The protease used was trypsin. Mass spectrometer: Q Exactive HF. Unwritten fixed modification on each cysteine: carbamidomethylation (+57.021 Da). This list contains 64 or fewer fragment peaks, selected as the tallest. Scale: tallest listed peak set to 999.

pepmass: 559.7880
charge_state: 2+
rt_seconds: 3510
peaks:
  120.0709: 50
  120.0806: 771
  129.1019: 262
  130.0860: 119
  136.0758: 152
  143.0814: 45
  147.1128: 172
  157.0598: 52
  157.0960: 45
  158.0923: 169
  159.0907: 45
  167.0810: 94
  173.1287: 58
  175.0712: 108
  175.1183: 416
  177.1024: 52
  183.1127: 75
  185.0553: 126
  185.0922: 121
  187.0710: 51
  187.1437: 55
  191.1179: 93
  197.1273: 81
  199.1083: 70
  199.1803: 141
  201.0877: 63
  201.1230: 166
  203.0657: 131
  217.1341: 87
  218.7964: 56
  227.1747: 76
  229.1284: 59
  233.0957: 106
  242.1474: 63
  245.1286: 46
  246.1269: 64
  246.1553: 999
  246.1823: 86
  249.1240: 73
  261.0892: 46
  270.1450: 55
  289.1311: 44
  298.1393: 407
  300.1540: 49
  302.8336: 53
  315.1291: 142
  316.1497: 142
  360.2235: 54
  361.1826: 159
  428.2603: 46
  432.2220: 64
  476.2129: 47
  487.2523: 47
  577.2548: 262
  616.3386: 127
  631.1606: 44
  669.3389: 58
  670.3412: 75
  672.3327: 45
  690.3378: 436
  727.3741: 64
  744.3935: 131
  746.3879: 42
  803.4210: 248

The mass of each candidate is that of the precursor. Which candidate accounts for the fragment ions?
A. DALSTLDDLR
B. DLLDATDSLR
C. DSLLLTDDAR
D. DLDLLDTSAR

Option C.

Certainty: 99%
Ions assigned:
mz,ion
158.0923,y1-17
173.1287,internal-SL-28
175.0712,a2
175.1183,y1
183.1127,internal-SL-18
185.0553,b2-18
187.0710,internal-DA
199.1803,internal-LL-28
201.1230,internal-SL
203.0657,b2
227.1747,internal-LL
229.1284,y2-17
246.1553,y2
289.1311,y5^2
298.1393,b3-18
316.1497,b3
361.1826,y3
476.2129,y4
577.2548,y5
672.3327,y6-18
690.3378,y6
803.4210,y7